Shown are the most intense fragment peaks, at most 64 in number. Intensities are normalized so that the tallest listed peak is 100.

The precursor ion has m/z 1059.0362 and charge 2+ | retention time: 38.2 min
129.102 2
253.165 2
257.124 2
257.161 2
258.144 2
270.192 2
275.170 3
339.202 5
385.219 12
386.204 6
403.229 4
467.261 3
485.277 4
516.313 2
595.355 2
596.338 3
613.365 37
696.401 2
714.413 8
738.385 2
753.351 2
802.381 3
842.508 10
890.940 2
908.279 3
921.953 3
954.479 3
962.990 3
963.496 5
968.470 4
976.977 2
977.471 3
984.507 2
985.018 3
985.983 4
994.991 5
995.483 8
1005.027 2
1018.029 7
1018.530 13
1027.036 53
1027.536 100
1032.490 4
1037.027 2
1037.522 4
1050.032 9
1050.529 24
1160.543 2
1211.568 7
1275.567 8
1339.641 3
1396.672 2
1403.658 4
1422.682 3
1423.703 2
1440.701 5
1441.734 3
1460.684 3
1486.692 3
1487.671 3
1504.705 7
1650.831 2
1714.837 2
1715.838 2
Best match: IRDQM[+15.9949]AATEQDKTPLQQK
ID confidence: 99%
Other contenders: none
Modifications: oxidation on M5 | Formula: C87H149N27O32S | Error: -0.2 ppm | Share of listed intensity explained: 79% | Cleavages seen: 11 of 17 | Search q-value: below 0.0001 | Source protein: Sarcoplasmic/endoplasmic reticulum calcium ATPase 1 (Atp2a1, Q8R429) | Precursor neutral mass: 2116.058 Da | Stretches of unproven order: I1-R2, Q4-A7, T8-Q10
Assignments:
  275.17 y2
  403.23 y3
  516.31 y4
  613.37 y5
  714.41 y6
  842.51 y7
  270.19 b2
  385.22 b3
  802.38 b7
  1160.54 b10
  1275.57 b11
  1403.66 b12
  1504.71 b13
  1714.84 b15
  921.95 b16(2+)
  985.98 b17(2+)
  129.10 y1-H2O
  257.16 y2-H2O
  258.14 y2-NH3
  386.20 y3-NH3
  596.34 y5-NH3
  696.40 y6-H2O
  1715.84 y15-NH3
  253.17 b2-NH3
  738.39 b7-CH4SO
  1211.57 b11-CH4SO
  1440.70 b13-CH4SO
  1486.69 b13-H2O
  1487.67 b13-NH3
  1650.83 b15-CH4SO
  976.98 b17-H2O(2+)
  977.47 b17-NH3(2+)
  1027.04 parent-CH4SO(2+)
  1050.03 parent-H2O(2+)
  1050.53 parent-NH3(2+)
  339.20 int PLQ
  467.26 int PLQQ
  1027.54 parent-CH4SO(2+) iso1

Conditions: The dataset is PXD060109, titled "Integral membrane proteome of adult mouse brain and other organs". The specimen is from Mus musculus. Cleaved with trypsin.